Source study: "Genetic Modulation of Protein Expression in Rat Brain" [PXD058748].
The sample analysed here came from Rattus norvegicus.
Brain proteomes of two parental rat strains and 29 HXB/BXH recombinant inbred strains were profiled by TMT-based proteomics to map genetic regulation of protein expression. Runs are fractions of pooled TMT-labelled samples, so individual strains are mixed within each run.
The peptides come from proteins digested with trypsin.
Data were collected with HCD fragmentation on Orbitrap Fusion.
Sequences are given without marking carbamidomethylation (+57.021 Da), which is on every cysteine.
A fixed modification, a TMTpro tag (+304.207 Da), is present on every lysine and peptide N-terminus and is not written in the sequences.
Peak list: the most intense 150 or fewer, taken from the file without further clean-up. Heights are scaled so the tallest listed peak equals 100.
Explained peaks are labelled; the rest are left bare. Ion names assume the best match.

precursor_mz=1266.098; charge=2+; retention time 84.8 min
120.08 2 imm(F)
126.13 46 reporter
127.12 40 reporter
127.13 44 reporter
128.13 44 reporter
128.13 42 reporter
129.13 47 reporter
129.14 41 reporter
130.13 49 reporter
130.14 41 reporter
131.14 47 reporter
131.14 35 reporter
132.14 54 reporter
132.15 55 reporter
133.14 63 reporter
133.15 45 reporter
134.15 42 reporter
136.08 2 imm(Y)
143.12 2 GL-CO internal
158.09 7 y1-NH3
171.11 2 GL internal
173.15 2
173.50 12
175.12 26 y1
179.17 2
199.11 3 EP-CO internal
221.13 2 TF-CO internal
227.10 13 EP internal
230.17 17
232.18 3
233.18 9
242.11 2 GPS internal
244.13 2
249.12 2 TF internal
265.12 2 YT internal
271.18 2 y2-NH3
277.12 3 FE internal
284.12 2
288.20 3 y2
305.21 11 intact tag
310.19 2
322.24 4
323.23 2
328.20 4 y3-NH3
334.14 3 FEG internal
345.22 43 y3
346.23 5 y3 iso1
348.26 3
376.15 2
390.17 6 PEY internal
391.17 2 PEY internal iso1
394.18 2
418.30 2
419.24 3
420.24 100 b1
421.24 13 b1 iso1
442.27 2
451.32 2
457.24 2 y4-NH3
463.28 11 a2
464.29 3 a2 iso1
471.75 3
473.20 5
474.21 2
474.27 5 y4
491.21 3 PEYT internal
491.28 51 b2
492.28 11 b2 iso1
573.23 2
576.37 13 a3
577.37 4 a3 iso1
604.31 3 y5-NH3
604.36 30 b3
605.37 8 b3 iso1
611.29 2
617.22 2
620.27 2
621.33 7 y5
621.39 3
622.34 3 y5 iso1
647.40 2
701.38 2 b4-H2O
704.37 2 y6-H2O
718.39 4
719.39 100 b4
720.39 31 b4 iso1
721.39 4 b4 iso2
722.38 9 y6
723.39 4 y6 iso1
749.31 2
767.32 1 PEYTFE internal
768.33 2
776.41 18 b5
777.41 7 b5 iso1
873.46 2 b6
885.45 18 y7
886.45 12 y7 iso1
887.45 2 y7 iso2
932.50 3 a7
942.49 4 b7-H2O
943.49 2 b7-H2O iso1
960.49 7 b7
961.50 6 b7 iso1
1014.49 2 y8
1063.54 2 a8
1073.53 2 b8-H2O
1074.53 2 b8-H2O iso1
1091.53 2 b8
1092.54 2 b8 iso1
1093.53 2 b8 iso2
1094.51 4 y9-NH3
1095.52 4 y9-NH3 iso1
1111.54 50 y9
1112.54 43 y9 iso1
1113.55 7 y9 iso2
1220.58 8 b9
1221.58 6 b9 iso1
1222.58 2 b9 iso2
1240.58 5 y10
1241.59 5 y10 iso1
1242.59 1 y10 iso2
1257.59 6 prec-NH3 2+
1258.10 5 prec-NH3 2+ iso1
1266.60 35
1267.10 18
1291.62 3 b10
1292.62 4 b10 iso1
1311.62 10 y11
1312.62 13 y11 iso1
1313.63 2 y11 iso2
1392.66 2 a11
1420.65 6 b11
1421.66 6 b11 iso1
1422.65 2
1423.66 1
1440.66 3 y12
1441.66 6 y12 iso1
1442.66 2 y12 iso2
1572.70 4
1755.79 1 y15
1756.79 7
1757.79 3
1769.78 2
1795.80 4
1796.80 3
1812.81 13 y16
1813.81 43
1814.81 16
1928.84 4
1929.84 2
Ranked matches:
#1 DALDGPSMEAEPEYTFEGLR	very strong
Modifications: only the fixed ones | Chemical formula: C104[13C]7H168N24[15N]2O39S | Monoisotopic mass: 2530.1858 Da | Bond coverage: 19 of 19 | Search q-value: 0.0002 | Observed mass: 2530.181 Da